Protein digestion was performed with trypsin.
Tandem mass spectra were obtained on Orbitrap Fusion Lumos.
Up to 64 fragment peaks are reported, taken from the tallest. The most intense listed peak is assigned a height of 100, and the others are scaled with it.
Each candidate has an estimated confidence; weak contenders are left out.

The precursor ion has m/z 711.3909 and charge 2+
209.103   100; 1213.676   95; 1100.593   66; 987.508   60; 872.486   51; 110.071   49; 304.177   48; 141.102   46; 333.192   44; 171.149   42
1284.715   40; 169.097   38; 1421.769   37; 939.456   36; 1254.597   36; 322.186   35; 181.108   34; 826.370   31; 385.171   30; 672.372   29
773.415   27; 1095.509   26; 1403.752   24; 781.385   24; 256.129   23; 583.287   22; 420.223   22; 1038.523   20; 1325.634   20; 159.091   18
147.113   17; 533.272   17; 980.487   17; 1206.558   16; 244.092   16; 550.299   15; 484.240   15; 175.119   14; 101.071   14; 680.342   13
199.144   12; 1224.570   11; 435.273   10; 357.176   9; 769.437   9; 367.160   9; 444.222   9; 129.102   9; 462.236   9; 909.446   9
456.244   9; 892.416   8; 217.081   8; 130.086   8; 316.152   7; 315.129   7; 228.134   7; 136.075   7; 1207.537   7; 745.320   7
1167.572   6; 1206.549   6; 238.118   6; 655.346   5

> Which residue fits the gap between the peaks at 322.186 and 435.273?
Observed 113.087, residue mass 113.084, matched to leucine or isoleucine (L/I).

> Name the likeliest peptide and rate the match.
HALLDVTPSAIER (confidence 0.99)

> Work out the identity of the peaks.
175.12 y1
672.37 y6
773.42 y7
872.49 y8
987.51 y9
1100.59 y10
1213.68 y11
1284.72 y12
209.10 b2
322.19 b3
435.27 b4
550.30 b5
655.35 y6-NH3
304.18 b3-H2O
181.11 a2
1421.77 parent
238.12 internal PSA-H2O
256.13 internal PSA
316.15 internal DVT
357.18 internal TPSA
110.07 H immonium

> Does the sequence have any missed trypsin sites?
The peptide contains none.